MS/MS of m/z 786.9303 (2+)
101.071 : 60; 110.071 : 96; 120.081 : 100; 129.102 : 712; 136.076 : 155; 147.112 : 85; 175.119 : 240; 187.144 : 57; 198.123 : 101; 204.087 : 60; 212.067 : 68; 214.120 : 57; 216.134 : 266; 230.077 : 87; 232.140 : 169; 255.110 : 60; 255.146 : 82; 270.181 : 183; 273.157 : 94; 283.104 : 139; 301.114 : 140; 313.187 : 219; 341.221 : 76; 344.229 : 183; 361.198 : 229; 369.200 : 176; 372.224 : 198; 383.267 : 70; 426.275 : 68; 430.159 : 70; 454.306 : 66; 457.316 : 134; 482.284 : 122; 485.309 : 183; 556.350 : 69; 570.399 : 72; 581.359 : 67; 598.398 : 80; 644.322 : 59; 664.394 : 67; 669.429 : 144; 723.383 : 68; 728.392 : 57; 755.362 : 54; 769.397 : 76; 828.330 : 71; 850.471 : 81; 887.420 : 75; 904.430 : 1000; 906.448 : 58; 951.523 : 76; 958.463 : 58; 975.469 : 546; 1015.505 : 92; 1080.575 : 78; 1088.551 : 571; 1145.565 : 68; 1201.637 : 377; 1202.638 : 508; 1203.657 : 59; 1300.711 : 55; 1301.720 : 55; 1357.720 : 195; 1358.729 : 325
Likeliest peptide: SKGVILAPYGPEWR (99%)
Error: +0.0 ppm
Bond coverage: 9 of 13
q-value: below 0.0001
Protein's organism: Mus musculus
Interpreted peaks: 175.119 y1+ | 361.198 y2+ | 644.322 y5+ | 904.430 y7+ | 975.469 y8+ | 1088.551 y9+ | 1201.637 y10+ | 1300.711 y11+ | 1357.720 y12+ | 216.134 b2+ | 273.157 b3+ | 372.224 b4+ | 485.309 b5+ | 598.398 b6+ | 669.429 b7+ | 198.123 b2-H2O+ | 255.146 b3-H2O+ | 581.359 b6-NH3+ | 344.229 a4+ | 457.316 a5+ | 570.399 a6+ | 270.181 int(GVI) | 383.267 int(GVIL) | 136.076 imm(Y) | 1202.638 y10+ M+1 | 1301.720 y11+ M+1

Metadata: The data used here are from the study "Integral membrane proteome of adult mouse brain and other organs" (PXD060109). This one is from Mus musculus. Protease used: trypsin.